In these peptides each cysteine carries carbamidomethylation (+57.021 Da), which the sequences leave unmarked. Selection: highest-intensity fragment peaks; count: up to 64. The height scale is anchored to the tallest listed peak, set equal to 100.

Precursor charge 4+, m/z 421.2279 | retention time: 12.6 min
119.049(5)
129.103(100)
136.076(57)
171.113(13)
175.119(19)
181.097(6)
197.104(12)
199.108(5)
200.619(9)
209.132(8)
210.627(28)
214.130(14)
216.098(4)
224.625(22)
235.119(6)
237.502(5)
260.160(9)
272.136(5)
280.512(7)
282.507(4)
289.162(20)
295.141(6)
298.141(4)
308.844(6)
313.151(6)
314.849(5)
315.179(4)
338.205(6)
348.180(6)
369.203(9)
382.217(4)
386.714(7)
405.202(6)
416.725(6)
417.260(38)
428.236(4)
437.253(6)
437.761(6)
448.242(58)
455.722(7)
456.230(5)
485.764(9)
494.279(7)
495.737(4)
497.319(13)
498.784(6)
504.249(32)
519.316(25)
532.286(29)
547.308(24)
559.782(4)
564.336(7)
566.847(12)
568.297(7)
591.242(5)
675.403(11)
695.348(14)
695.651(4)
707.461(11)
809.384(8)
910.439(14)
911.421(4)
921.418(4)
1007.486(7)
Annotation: 136.076 -> immonium Y, 171.113 -> int. PT-CO, 175.119 -> y1, 181.097 -> int. PT-H2O, 197.104 -> b2-NH3, 199.108 -> int. PT, 200.619 -> y3-NH3²⁺, 209.132 -> y3²⁺, 214.130 -> b2, 216.098 -> int. TN, 224.625 -> b4²⁺, 235.119 -> int. PH, 272.136 -> y2-NH3, 289.162 -> y2, 295.141 -> int. PTN-H2O, 313.151 -> int. PTN, 338.205 -> b6²⁺, 348.180 -> y5²⁺, 405.202 -> y6²⁺, 416.725 -> p-H2O⁴⁺, 417.260 -> y3, 437.253 -> b8²⁺, 448.242 -> b4, 455.722 -> y7²⁺, 485.764 -> b9-NH3²⁺, 494.279 -> b9²⁺, 495.737 -> y8-NH3²⁺, 504.249 -> y8²⁺, 519.316 -> a5, 532.286 -> y4, 547.308 -> b5, 559.782 -> y9-NH3²⁺, 568.297 -> y9²⁺, 591.242 -> int. PTNYD, 675.403 -> b6, 695.348 -> y5, 809.384 -> y6, 910.439 -> y7, 1007.486 -> y8
Peptide candidates:
#1 GRPHVKPTNYDKNR: 99%
Mods: none
Chemical formula: C72H116N26O21
Monoisotopic mass: 1680.8808 Da
Mass error: +1.0 ppm
Explained intensity: 67%
Bonds covered: 11 of 13
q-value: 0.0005
Protein match: tRNA-dihydrouridine(47) synthase [NAD(P)(+)]-like (DUS3L, Q96G46)
Position in protein: 109-122
Taxon: Homo sapiens

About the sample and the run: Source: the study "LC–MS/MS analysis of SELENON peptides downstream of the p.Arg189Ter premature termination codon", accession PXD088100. Origin (species): Homo sapiens. Experimental condition: strain: HEK293; material: cultured cells; genotype: expressing wild-type SELENON (FLAG-tagged); treatment: sodium selenite; dose: 1 µM; extract: FLAG immunoprecipitation, gel-separated. The digestion used trypsin. Fragmentation: HCD; instrument: Q Exactive.